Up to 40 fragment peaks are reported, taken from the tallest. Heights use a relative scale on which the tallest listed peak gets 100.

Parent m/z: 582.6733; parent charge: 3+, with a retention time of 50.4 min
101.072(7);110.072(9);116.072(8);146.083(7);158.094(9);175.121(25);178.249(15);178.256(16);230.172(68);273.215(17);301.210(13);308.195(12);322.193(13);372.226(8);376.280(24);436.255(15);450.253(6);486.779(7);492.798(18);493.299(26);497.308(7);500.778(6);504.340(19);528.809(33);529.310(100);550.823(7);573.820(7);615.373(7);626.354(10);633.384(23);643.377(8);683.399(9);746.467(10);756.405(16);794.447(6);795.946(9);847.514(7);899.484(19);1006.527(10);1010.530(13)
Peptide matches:
1) [TMT6plex]-RQEQQTLEQK[TMT6plex], probability 99%
Modifications: a TMT 6/10/11-plex tag on the N-terminus and a TMT 6/10/11-plex tag on K10 | Monoisotopic mass: 1744.9837 Da | Precursor mass error: +8.2 ppm | Intensity explained: 33% | Backbone bonds with an ion: 6 of 9 | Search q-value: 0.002 | Protein: Chromosome partition protein Smc (smc, Q24U48) | Location: 925-934 | Neutral mass: 1744.998 Da
Ion assignments:
| m/z | ion |
|---|---|
| 101.072 | Q immonium |
| 230.172 | intact tag |
| 322.193 | b3(2+) |
| 376.280 | y1 |
| 450.253 | b5(2+) |
| 497.308 | b2-NH3 |
| 500.778 | b6(2+) |
| 504.340 | y2 |
| 615.373 | y3-H2O |
| 626.354 | b3-NH3 |
| 633.384 | y3 |
| 643.377 | b3 |
| 746.467 | y4 |
| 847.514 | y5 |

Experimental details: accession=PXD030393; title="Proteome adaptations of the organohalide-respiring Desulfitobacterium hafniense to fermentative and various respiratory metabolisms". Species of origin: Desulfitobacterium hafniense DCB-2. Sample conditions: strain: DCB-2; material: cells; extract: OFF-Gel peptide fraction; fraction: 07. Cleaved with trypsin. Mass spectrometer: Orbitrap Fusion Lumos. Fragmentation method: HCD.